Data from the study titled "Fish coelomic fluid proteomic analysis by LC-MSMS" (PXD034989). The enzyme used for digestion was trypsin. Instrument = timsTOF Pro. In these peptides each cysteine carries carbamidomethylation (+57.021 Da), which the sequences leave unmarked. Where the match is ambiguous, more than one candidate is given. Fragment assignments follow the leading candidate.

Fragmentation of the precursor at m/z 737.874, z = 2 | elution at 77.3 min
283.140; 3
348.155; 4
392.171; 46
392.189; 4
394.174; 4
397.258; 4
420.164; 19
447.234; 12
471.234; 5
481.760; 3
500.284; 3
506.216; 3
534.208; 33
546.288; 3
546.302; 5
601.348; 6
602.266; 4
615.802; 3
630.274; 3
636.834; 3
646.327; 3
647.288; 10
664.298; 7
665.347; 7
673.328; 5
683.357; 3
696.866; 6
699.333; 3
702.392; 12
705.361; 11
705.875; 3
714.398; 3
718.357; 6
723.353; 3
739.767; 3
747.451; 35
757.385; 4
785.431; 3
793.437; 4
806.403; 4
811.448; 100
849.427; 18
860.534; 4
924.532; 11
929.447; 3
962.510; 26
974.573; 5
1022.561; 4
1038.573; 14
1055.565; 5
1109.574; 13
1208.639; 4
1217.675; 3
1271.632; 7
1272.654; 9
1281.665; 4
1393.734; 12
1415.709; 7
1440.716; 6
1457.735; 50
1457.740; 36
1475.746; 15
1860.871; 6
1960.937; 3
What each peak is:
mz,ion
348.16,b3-H2O
447.23,y4
481.76,y9++
546.30,y5
702.39,y7
705.88,parent-CH4SO++
785.43,y8-CH4SO
849.43,y8
929.45,b8
962.51,y9
1109.57,y10
1208.64,y11-CH4SO
1272.65,y11
Putative peptide: TTYFLM(+15.99)GVVGWGK (confidence 99%)
PTMs: oxidation on M6
Elemental formula: C70H103N15O18S
Intensity explained: 17%
Cleavages seen: 7 of 12
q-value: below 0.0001
Order not fixed by the main ion series: G7-V8, G10-K13